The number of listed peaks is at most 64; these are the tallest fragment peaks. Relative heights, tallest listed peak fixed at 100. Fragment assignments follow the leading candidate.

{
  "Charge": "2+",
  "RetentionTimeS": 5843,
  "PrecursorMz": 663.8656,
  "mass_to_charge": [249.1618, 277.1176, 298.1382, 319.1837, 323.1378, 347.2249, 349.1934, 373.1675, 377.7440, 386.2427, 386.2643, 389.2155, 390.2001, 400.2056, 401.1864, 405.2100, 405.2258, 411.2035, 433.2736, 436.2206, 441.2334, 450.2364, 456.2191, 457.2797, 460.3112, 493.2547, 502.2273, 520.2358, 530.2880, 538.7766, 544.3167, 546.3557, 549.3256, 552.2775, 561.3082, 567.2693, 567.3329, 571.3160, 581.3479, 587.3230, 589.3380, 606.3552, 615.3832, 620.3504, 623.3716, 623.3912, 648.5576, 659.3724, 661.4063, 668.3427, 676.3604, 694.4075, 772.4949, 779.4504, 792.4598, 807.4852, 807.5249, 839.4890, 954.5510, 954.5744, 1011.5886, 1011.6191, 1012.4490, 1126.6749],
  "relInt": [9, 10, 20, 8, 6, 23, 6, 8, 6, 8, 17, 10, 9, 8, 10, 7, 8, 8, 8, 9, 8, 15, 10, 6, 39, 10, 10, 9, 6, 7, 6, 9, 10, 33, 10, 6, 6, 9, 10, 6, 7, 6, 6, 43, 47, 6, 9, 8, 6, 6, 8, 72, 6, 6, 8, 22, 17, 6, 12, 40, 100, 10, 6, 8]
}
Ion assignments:
298.1382,b(3)-H2O
347.2249,y(3)
373.1675,b(4)
389.2155,int. GFLA
405.2100,int. SLGF
460.3112,y(4)
502.2273,b(5)-H2O
520.2358,b(5)
606.3552,y(11)^2
623.3716,y(5)
694.4075,y(6)
807.4852,y(7)
954.5744,y(8)
1011.5886,y(9)
First choice: DSLGFLAYLLSK 0.99
Mods: none; Calculated mass: 1325.7231 Da; Mass error: -4.9 ppm; Bond coverage: 8 of 11; Stretches of unproven order: S2-L3, L10-K12

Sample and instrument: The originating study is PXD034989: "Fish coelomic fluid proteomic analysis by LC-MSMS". The proteins underwent trypsin digestion. The spectra were recorded on timsTOF Pro.